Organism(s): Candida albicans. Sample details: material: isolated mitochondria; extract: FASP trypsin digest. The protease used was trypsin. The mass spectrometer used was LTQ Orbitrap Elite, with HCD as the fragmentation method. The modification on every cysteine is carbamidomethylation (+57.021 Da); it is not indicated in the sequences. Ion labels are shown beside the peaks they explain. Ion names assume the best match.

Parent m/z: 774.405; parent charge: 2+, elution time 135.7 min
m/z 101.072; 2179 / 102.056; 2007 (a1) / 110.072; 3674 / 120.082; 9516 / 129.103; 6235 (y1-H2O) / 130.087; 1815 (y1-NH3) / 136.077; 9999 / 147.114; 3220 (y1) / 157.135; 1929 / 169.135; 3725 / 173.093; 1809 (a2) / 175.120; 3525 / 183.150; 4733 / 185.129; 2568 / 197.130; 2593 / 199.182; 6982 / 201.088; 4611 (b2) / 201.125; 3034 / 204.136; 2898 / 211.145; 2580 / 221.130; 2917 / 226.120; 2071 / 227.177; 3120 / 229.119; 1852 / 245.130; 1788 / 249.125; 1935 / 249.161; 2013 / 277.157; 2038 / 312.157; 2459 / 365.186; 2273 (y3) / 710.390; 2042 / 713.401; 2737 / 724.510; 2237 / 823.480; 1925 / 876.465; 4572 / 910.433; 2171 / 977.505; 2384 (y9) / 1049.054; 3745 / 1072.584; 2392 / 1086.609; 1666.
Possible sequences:
1. EALSAVDGVVEIMSK, probability 90%
Modifications: none
Molecular formula: C66H114N16O24S
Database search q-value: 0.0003
From protein: Glycerol-3-phosphate dehydrogenase (GUT2, A0A1D8PMP1)
Location: 598-612
Organism: Candida albicans
Measured neutral mass: 1546.795 Da
Order not fixed by the main ion series: E1-A2, L3-V6, D7-I12, M13-S14